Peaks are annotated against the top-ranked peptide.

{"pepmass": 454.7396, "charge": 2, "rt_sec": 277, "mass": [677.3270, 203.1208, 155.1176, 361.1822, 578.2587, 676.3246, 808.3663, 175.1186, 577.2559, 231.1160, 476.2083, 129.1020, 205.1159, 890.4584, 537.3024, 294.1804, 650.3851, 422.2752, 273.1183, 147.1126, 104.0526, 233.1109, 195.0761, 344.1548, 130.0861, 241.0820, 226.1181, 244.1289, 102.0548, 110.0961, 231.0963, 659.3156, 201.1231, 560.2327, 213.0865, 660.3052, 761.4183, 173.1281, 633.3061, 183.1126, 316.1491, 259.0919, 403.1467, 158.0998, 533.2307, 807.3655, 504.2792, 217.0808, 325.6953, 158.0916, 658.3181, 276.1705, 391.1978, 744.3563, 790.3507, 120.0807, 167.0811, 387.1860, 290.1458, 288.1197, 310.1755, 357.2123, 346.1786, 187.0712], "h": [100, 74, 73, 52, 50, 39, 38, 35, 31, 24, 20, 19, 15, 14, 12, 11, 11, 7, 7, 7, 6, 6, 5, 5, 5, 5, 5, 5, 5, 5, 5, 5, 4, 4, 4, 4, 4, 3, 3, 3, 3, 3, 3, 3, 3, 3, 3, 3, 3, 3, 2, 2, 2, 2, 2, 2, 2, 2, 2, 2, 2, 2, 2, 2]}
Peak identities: 147.1126 -> y1+, 294.1804 -> y2+, 422.2752 -> y3+, 537.3024 -> y4+, 650.3851 -> y5+, 325.6953 -> y5++, 259.0919 -> b2+, 129.1020 -> y1-H2O+, 130.0861 -> y1-NH3+, 276.1705 -> y2-H2O+, 761.4183 -> y6-H2O+, 241.0820 -> b2-H2O+, 744.3563 -> b6-H2O+, 102.0548 -> a1+, 231.0963 -> a2+, 120.0807 -> F immonium
Candidate: EELDKFK
Conf.: 0.90
PTMs: none | Formula: C41H65N9O14 | Theoretical neutral mass: 907.4651 Da | Cleavages seen: 5 of 6 | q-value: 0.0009 | Neutral mass: 907.465 Da | Residues whose order the peaks leave open: none

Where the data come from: The peptides come from proteins digested with trypsin. Spectrometer: Orbitrap Fusion Lumos.